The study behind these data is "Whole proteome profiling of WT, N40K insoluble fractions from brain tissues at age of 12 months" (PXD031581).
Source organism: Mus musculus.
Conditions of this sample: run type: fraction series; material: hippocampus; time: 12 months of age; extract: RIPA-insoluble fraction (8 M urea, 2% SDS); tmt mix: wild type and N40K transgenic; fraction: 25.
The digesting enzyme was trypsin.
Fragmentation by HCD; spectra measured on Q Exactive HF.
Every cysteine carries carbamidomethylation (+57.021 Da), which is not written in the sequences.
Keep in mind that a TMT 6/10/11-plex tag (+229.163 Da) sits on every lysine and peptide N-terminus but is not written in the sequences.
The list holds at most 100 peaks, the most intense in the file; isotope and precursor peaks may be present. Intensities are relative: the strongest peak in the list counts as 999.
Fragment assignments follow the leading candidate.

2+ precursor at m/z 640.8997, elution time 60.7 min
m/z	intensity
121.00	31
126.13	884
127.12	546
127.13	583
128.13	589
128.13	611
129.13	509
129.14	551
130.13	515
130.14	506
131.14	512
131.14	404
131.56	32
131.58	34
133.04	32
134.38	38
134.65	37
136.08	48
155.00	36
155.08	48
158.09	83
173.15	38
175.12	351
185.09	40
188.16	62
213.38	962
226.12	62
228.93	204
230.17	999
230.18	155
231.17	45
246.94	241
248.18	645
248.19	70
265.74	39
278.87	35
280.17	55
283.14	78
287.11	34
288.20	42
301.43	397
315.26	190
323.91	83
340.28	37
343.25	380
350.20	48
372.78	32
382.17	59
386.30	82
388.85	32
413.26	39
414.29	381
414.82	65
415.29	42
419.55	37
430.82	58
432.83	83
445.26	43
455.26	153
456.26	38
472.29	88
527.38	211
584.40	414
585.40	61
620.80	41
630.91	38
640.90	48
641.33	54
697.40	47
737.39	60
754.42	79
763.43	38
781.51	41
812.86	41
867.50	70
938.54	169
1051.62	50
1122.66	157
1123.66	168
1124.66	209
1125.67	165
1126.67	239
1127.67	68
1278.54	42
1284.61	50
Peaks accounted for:
y1	175.12
y2	288.20
y4	472.29
y6	697.40
y7	754.42
y8	867.50
y9	938.54
b1	343.25
b2	414.29
b3	527.38
b4	584.40
y1-NH3	158.09
y4-NH3	455.26
y7-NH3	737.39
a1	315.26
a2	386.30
prec^2	640.90
internal GPQ	283.14
intact tag	230.17
tag reporter	126.13
tag reporter	127.12
tag reporter	127.13
tag reporter	128.13
tag reporter	128.13
tag reporter	129.13
tag reporter	129.14
tag reporter	130.13
tag reporter	130.14
tag reporter	131.14
tag reporter	131.14
intact tag+i	231.17
b2+i	415.29
y4-NH3+i	456.26
b4+i	585.40
Sequence: LALGPQPSLR
Est. probability: 99%
Modifications: only the fixed ones | Elemental formula: C55[13C]4H102N15[15N]O15 | Error: +2.6 ppm | Matched intensity: 66% | From protein: SH3 and multiple ankyrin repeat domains protein 1 (Shank1, D3YZU1) | Position in protein: 1047-1056